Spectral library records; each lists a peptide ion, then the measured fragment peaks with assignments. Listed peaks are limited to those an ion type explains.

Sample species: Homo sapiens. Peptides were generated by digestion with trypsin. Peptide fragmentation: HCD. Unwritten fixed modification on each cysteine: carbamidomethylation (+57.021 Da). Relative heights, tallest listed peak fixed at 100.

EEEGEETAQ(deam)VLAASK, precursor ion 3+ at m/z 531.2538
129.104	16	y1-H2O
130.088	9	y1-NH3
147.115	16	y1
173.095	11	int. TA
187.074	30	int. EG
201.090	22	int. AQ(deam)
216.138	11	y2-H2O
231.101	14	a2
234.148	45	y2
241.085	60	b2-H2O
259.096	20	b2
298.108	31	int. EEG-H2O
305.186	43	y3
316.119	23	int. EEG
370.130	17	b3-H2O
376.225	88	y4
388.141	9	b3
427.152	22	b4-H2O
445.163	15	b4
489.310	100	y5
556.197	18	b5-H2O
574.207	14	b5
588.381	84	y6
699.414	18	y7-H2O
703.254	13	b6
717.425	86	y7
786.289	21	b7-H2O
788.464	31	y8
1004.381	9	b9
Probability correct: 99%

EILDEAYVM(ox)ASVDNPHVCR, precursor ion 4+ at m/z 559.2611
175.119	19	y1
191.086	16	int. M(ox)A-CO
201.124	17	int. LD-CO
215.139	61	a2
217.082	22	int. DE-CO
219.080	27	int. M(ox)A
229.119	31	int. LD
235.119	14	int. PH
243.134	15	b2
245.077	70	int. DE
286.143	15	y4++
316.115	43	int. DEA
334.669	24	y5++
335.146	31	y2
358.162	15	int. LDE
429.197	18	int. LDEA
434.219	35	y3
449.203	21	y7++
498.737	14	y8++
542.256	34	y9++
569.261	15	y10-NH3++
571.276	24	y4
577.775	36	y10++
619.293	15	y11-CH4SO++
651.291	35	y11++
651.793	36	y11++ 13C
668.330	100	y5
671.325	18	b6
782.373	56	y6
897.401	57	y7
996.471	20	y8
1083.506	22	y9
1084.500	22	y9 13C
1154.533	25	y10
Probability correct: 99%

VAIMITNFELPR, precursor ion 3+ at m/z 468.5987
120.082	77	Imm-F
143.119	20	a2
157.135	7	int. AI-CO
171.114	28	b2
175.120	35	y1
185.130	8	int. AI
215.140	6	int. IT
216.100	7	int. TN
217.138	34	int. IM-CO
245.133	23	int. IM
249.125	9	int. FE-CO
255.147	31	y2-NH3
272.174	59	y2
277.120	9	int. FE
284.199	49	b3
316.171	13	int. AIM
368.236	5	y3-NH3
385.258	100	y3
387.244	9	a4
415.240	28	b4
429.257	6	int. AIMI
496.292	19	y4-H2O
514.302	92	y4
528.329	7	b5
661.371	49	y5
758.389	13	y6-NH3
775.415	28	y6
859.438	14	y7-NH3
876.463	20	y7
989.548	12	y8
Probability correct: 99%